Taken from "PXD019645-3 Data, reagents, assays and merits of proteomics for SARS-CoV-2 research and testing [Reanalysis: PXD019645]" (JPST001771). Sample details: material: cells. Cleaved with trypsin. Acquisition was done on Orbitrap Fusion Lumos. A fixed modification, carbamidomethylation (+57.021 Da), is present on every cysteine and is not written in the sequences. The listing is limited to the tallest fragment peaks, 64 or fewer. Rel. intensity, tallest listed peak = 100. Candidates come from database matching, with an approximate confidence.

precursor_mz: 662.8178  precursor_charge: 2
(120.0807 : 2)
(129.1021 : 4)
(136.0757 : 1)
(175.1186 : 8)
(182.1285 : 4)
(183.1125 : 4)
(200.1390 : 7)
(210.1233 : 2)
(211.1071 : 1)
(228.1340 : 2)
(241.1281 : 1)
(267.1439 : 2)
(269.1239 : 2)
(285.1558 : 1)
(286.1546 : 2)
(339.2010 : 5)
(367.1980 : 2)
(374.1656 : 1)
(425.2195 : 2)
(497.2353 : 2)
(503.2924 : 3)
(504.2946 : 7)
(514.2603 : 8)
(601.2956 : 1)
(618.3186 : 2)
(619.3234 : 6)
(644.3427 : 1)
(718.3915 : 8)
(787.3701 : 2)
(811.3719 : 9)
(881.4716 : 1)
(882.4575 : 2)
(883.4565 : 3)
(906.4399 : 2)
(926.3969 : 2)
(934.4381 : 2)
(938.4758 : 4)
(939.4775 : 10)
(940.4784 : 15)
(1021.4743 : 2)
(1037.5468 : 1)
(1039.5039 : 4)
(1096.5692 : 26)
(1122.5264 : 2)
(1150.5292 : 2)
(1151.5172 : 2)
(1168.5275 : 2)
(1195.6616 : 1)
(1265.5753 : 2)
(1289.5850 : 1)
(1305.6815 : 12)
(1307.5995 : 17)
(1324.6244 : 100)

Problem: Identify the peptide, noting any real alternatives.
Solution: REIDSWFSER
Confidence: 99%

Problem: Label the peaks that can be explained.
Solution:
  120.0807 F immonium
  175.1186 y1+
  269.1239 b2-NH3+
  286.1546 b2+
  374.1656 y3-NH3+
  497.2353 b4-NH3+
  514.2603 b4+
  601.2956 b5+
  787.3701 b6+
  811.3719 y6+
  906.4399 a7+
  926.3969 y7+
  934.4381 b7+
  1021.4743 b8+
  1039.5039 y8+
  1122.5264 a9+
  1150.5292 b9+
  1151.5172 y9-NH3+
  1168.5275 y9+
  1324.6244 precursor+

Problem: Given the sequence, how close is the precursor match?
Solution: Calc. m/z 662.8177, error +0.2 ppm.

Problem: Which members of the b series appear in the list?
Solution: b2, b4, b5, b6, b7, b8 and b9.